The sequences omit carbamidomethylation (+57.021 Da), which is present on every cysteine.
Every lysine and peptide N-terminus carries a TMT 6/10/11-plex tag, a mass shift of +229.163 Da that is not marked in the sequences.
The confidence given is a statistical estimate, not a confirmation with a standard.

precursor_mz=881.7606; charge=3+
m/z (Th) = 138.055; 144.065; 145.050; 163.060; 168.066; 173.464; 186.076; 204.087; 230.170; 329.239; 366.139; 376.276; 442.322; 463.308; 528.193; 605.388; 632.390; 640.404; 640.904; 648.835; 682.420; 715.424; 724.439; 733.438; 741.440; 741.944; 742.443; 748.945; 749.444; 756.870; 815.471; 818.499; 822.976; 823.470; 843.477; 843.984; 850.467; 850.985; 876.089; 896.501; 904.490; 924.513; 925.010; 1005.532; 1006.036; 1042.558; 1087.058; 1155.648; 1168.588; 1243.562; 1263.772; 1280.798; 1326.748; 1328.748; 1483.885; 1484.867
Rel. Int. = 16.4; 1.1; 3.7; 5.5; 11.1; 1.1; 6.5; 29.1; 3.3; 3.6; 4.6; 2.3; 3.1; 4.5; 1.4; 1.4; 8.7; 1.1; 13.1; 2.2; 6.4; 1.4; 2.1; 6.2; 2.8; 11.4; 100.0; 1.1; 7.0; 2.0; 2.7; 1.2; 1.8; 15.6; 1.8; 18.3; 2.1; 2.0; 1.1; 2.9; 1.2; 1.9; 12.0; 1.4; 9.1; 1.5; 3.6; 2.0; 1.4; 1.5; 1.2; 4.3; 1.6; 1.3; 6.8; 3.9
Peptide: VLYN(+1362.48)VSK
Posterior probability: 90%
Could also be: none close
PTMs: an N-glycan of composition HexNAc2Hex5Fuc1 on N4 | Chemical formula: C106[13C]8H189N13[15N]2O54 | Calculated monoisotopic mass: 2642.2713 Da | Matched intensity: 70% | Bonds covered: 5 of 6 | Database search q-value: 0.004 | Stretches of unproven order: N4-V5
Peak identities:
138.055 ox HexNAc fragment
144.065 ox HexNAc fragment
168.066 ox HexNAc-2H2O
186.076 ox HexNAc-H2O
204.087 ox HexNAc
230.170 cleaved tag
329.239 b1
366.139 ox HexHexNAc
376.276 y1
442.322 b2
463.308 y2
528.193 ox Hex2HexNAc
605.388 b3
640.904 Y0++
742.443 Y1++
815.471 Y1+Fuc++
818.499 b5
843.984 Y2++
925.010 Y3++
1006.036 Y4++
1087.058 Y5++
1280.798 Y0
1483.885 Y1

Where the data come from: Derived from Chlamydomonas reinhardtii. Digestion: trypsin. Instrument used: Orbitrap Fusion. Fragmentation used: HCD.